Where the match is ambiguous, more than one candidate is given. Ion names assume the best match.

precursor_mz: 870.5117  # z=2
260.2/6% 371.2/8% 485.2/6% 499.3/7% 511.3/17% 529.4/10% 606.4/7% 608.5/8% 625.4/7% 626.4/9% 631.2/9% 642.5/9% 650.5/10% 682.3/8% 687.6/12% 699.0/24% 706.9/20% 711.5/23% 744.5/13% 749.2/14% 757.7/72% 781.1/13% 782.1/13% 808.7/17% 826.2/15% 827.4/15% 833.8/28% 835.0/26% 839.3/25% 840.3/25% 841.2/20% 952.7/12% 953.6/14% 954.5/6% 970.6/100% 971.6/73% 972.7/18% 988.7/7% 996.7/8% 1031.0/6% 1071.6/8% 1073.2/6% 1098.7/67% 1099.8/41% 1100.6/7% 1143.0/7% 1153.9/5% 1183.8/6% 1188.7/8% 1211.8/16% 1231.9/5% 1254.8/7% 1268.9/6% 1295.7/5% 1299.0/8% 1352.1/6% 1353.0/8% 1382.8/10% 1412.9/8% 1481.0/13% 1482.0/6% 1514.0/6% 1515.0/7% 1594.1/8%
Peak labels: 260.2 y2; 371.2 y3-H2O; 511.3 b5-H2O; 529.4 b5; 606.4 y10++; 625.4 b6-NH3; 642.5 b6; 706.9 y12++; 744.5 y6; 757.7 y13++; 953.6 y8-NH3; 954.5 y8-NH3 isotope; 970.6 y8; 971.6 y8 isotope; 996.7 b9; 1098.7 y9; 1099.8 y9 isotope; 1211.8 y10; 1412.9 y12; 1481.0 b13; 1482.0 b13 isotope; 1514.0 y13; 1594.1 b14
Potential peptides:
#1 IITNSIKPELLEELK	0.99
PTMs: none
Precursor mass error: +0.5 ppm
Matched intensity: 53%
Backbone bonds with an ion: 8 of 14
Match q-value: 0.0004

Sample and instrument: The sample comes from Populus tremula x Populus alba. Recorded for this sample: strain: INRA 717-1B4; material: leaf; extract: chitin bead affinity pull-down, SDS-PAGE gel slice in-gel tryptic digest. The peptides result from digestion with trypsin. What were the spectra measured on? LTQ Orbitrap Velos. Fragment masses are of low resolution, good to about 0.5 m/z.